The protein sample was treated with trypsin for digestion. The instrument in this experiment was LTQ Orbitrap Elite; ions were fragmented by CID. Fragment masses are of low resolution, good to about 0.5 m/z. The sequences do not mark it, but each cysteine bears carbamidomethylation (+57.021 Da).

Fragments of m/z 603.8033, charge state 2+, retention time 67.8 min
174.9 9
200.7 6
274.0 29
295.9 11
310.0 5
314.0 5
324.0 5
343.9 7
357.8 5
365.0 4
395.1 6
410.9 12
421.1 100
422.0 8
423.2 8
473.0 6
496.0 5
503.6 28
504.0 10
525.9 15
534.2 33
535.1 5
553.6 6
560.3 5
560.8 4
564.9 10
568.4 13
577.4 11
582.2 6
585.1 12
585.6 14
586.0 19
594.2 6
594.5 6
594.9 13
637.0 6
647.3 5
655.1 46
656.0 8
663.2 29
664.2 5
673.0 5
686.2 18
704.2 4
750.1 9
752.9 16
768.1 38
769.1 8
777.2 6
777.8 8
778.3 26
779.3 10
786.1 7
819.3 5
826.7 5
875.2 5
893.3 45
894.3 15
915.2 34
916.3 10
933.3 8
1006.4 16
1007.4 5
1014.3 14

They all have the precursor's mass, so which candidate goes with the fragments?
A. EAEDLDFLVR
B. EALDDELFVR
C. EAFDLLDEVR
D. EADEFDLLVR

B, namely EALDDELFVR.

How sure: firm, 99%
Assigned peaks: 174.9 -> y1+ +R; 274.0 -> y2+ +V; 421.1 -> y3+ +F; 534.2 -> y4+ +L; 663.2 -> y5+ +E; 778.3 -> y6+ +D; 893.3 -> y7+ +D; 1006.4 -> y8+ +L; 503.6 -> y8++; 314.0 -> b3+ +EAL; 673.0 -> b6+ +DDE; 786.1 -> b7+ +L; 933.3 -> b8+ +F; 875.2 -> y7-H2O+; 655.1 -> b6-H2O+; 768.1 -> b7-H2O+; 915.2 -> b8-H2O+; 1014.3 -> b9-H2O+; 594.9 -> precursor-H2O++; 422.0 -> y3+ isotope; 535.1 -> y4+ isotope; 656.0 -> b6-H2O+ isotope; 664.2 -> y5+ isotope; 769.1 -> b7-H2O+ isotope; 779.3 -> y6+ isotope; 894.3 -> y7+ isotope; 916.3 -> b8-H2O+ isotope; 1007.4 -> y8+ isotope